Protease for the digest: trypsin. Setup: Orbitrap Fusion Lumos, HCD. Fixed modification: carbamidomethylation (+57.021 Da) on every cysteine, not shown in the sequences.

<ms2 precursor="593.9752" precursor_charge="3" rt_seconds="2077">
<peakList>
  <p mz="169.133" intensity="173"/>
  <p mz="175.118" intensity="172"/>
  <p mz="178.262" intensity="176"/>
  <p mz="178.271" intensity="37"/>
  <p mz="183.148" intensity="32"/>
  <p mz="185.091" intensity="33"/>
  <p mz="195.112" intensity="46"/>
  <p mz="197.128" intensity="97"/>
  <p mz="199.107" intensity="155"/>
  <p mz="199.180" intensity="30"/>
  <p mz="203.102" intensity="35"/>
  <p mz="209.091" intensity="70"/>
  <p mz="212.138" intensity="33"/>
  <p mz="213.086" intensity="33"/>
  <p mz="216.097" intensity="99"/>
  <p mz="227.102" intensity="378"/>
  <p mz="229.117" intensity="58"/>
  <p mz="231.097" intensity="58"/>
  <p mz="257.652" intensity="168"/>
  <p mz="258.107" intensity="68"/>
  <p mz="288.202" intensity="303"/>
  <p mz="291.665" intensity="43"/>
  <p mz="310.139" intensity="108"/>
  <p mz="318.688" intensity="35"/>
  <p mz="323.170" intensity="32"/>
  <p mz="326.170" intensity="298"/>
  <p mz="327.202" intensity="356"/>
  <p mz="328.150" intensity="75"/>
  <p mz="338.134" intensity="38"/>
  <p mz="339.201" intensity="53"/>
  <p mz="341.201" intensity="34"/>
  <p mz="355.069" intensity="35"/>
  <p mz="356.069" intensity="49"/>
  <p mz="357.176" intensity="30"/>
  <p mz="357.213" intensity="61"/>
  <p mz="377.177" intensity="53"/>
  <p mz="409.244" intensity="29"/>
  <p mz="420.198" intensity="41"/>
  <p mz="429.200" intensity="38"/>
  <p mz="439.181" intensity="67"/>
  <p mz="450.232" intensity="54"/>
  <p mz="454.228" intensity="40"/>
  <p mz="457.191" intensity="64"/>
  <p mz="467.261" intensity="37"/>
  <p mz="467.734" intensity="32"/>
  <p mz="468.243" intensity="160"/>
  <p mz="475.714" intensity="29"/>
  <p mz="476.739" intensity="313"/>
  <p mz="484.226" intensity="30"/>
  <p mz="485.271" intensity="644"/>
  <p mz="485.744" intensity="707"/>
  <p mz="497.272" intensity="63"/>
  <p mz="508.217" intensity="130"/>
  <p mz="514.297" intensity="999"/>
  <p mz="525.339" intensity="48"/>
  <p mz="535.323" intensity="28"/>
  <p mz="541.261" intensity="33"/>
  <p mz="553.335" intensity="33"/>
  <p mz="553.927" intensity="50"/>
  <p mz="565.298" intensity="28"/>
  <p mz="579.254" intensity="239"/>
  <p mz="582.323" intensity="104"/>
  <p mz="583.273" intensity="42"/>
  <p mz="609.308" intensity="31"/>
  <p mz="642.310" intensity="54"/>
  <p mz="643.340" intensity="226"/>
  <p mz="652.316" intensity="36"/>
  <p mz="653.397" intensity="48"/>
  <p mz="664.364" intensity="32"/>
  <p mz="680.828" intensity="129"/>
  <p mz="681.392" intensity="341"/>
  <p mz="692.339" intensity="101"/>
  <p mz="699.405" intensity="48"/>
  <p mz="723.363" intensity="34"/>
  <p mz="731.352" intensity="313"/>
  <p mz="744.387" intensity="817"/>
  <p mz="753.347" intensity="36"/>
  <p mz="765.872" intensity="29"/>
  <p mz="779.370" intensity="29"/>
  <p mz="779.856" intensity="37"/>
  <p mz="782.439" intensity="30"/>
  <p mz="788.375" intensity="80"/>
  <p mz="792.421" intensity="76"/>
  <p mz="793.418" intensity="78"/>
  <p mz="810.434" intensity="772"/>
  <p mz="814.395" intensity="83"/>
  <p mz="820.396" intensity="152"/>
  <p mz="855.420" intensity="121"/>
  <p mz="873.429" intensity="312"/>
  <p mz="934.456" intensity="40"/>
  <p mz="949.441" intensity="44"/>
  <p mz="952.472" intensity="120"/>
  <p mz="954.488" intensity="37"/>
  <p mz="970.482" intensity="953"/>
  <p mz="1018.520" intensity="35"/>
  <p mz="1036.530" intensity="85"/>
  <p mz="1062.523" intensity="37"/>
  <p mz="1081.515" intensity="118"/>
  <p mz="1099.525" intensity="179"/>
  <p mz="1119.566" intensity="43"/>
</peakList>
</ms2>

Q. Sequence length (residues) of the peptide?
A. Peptide length = 15 residues.

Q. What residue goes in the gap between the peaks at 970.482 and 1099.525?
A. Between the peaks lies a gap of 129.043, matching glutamate (E), for which the residue mass is 129.043.

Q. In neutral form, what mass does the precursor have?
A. M = (m/z − 1.00728) × 3 = 1778.904 Da.

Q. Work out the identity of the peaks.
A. y1 = 175.118; y2 = 288.202; y4 = 514.297; y4^2 = 257.652; y5 = 643.340; y6 = 744.387; y7 = 873.429; y8 = 970.482; y8^2 = 485.744; y9 = 1099.525; b3 = 357.213; b4 = 485.271; b5 = 582.323; b5^2 = 291.665; b6 = 681.392; b6^2 = 341.201; b7 = 810.434; b9 = 1036.530; y4-NH3 = 497.272; y7-H2O = 855.420; y8-H2O = 952.472; y8-H2O^2 = 476.739; y9-H2O = 1081.515; y9-H2O^2 = 541.261; b3-H2O = 339.201; b4-H2O = 467.261; b4-NH3 = 468.243; b5-NH3 = 565.298; b6-NH3 = 664.364; b7-H2O = 792.421; b9-H2O = 1018.520; b10-H2O = 1119.566; a6 = 653.397; a7 = 782.439; internal-PV-CO = 169.133; internal-PV = 197.128; internal-EP-CO = 199.107; internal-ET-CO = 203.102; internal-EP-H2O = 209.091; internal-ET-H2O = 213.086; internal-EP = 227.102; internal-VE = 229.117; internal-ET = 231.097; internal-EQ = 258.107; internal-PET-H2O = 310.139; internal-PVE = 326.170; internal-PET = 328.150; internal-VEQ = 357.176; internal-VEQP = 454.228; internal-EPET = 457.191; b7-H2O+i = 793.418

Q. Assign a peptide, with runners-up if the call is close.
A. {"KVEQPVEPETEPELR": 0.99}

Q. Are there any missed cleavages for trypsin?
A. Missed sites: 1, after K1.

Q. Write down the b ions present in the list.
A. b3, b4, b5, b6, b7 and b9.

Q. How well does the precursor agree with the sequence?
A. The m/z calculates to 593.9756, so the error is -0.7 ppm.